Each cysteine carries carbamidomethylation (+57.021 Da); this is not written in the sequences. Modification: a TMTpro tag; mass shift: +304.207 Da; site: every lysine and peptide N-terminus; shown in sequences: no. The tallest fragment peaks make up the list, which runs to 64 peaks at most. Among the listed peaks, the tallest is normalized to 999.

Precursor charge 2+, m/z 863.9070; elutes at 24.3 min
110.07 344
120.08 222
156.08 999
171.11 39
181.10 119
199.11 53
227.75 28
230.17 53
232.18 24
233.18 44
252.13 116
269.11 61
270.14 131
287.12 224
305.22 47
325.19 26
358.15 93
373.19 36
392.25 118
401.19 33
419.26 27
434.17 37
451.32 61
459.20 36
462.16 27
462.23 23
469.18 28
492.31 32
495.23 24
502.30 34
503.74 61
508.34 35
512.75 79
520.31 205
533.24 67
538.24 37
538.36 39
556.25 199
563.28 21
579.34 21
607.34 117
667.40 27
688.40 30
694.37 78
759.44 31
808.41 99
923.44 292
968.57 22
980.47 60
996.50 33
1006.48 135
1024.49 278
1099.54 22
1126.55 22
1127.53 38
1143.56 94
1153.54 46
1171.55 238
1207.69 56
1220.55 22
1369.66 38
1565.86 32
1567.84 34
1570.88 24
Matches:
  SQSSNDTFPTAMH: 0.99
Mods: only the fixed ones | Elemental formula: C66[13C]7H112N18[15N]2O26S | Calculated mass: 1725.7953 Da | Bonds covered: 12 of 12 | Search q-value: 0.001 | Protein: Fumarate hydratase, mitochondrial (FH, P07954) | Protein's organism: Homo sapiens | Observed mass: 1725.799 Da | Cleavage: one end was not made by the enzyme
Peak annotations:
156.08,y1
110.07,imm H
923.44,b6
1024.49,b7
1171.55,b8
287.12,y2
120.08,imm F
520.31,b2
556.25,y5
1006.48,b7-H2O
270.14,internal PTA
181.10,internal PT-H2O
392.25,b1
607.34,b3
252.13,internal PTA-H2O
808.41,b5
1143.56,a8
358.15,y3
694.37,b4
269.11,y2-H2O
199.11,internal PT
305.22,intact tag
1153.54,b8-H2O
171.11,internal PT-CO
1369.66,b10
538.24,y5-H2O
459.20,y4
502.30,b2-H2O
401.19,internal PTAM
996.50,a7
492.31,a2
579.34,a3

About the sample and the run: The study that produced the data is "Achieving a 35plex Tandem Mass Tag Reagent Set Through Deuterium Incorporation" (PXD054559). Organism: Homo sapiens. Sample details: material: cells. Digestion was done with trypsin. Frag. method: HCD.